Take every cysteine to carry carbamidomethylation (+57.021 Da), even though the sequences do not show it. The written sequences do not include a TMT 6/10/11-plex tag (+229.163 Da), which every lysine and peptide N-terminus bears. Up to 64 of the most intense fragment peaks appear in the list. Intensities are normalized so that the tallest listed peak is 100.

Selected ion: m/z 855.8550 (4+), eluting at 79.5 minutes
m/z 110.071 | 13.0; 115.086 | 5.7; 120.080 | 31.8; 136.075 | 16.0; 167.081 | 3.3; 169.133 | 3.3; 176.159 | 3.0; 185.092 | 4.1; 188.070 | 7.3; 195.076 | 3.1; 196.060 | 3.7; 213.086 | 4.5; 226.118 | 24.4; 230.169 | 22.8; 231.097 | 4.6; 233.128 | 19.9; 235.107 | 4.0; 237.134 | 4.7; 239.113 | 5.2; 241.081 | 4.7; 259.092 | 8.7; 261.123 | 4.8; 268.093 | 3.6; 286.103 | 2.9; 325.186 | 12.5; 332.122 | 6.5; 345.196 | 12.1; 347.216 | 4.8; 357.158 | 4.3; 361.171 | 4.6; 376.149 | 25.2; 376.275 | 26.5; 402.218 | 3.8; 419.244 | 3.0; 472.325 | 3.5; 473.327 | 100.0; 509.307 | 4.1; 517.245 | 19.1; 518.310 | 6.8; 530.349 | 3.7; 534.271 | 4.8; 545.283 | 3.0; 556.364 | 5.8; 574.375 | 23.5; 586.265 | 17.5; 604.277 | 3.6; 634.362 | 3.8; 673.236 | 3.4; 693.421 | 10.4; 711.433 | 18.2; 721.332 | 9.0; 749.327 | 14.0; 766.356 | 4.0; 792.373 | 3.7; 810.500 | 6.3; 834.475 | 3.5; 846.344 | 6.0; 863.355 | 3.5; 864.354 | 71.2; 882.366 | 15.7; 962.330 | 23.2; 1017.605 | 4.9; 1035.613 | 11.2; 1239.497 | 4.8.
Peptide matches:
* DGDS[+79.9663]YDPYDFS[+79.9663]DTEEEMPQVHTPK - about even
* DGDS[+79.9663]YDPYDFSDT[+79.9663]EEEMPQVHTPK - less likely
Protein's organism: Homo sapiens | Precursor neutral mass: 3419.391 Da
Assignments, assuming the first:
m/z 110.071 | 13.0 = Imm-H; 115.086 | 5.7 = ?; 120.080 | 31.8 = Imm-F; 136.075 | 16.0 = Imm-Y; 167.081 | 3.3 = ?; 169.133 | 3.3 = ?; 176.159 | 3.0 = ?; 185.092 | 4.1 = int DP-CO; 188.070 | 7.3 = ?; 195.076 | 3.1 = ?; 196.060 | 3.7 = ?; 213.086 | 4.5 = int DP; 226.118 | 24.4 = int PQ; 230.169 | 22.8 = intact tag; 231.097 | 4.6 = int TE; 233.128 | 19.9 = int PY-CO; 235.107 | 4.0 = ?; 237.134 | 4.7 = int VH; 239.113 | 5.2 = int HT; 241.081 | 4.7 = int EE-H2O; 259.092 | 8.7 = int EE; 261.123 | 4.8 = int PY; 268.093 | 3.6 = ?; 286.103 | 2.9 = ?; 325.186 | 12.5 = int PQV; 332.122 | 6.5 = ?; 345.196 | 12.1 = b1; 347.216 | 4.8 = y4-H2O^2+; 357.158 | 4.3 = int MPQ; 361.171 | 4.6 = ?; 376.149 | 25.2 = int YDP; 376.275 | 26.5 = y1; 402.218 | 3.8 = b2; 419.244 | 3.0 = ?; 472.325 | 3.5 = ?; 473.327 | 100.0 = y2; 509.307 | 4.1 = y7-H2O^2+; 517.245 | 19.1 = b3; 518.310 | 6.8 = y7^2+; 530.349 | 3.7 = ?; 534.271 | 4.8 = ?; 545.283 | 3.0 = ?; 556.364 | 5.8 = y3-H2O; 574.375 | 23.5 = y3; 586.265 | 17.5 = b4-H3PO4; 604.277 | 3.6 = ?; 634.362 | 3.8 = ?; 673.236 | 3.4 = ?; 693.421 | 10.4 = y4-H2O; 711.433 | 18.2 = y4; 721.332 | 9.0 = ?; 749.327 | 14.0 = b5-H3PO4; 766.356 | 4.0 = ?; 792.373 | 3.7 = ?; 810.500 | 6.3 = y5; 834.475 | 3.5 = ?; 846.344 | 6.0 = ?; 863.355 | 3.5 = ?; 864.354 | 71.2 = b6-H3PO4; 882.366 | 15.7 = ?; 962.330 | 23.2 = b6; 1017.605 | 4.9 = y7-H2O; 1035.613 | 11.2 = y7; 1239.497 | 4.8 = b9-H3PO4.

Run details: The sample was obtained from Homo sapiens. Four biliary tract cancer cell lines were treated with the LAT1-specific inhibitor JPH203 to examine changes in protein expression and phosphorylation signalling. Treated and control samples of each cell line were labelled with tandem mass tags and analysed as whole proteome and as IMAC-enriched phosphoproteome, each labelled set split into several fractions. Sample conditions: strain: KKU-100; material: biliary tract cancer cells; extract: IMAC phosphopeptide enrichment. The digestion used trypsin. The mass spectrometer used for acquisition was Q Exactive.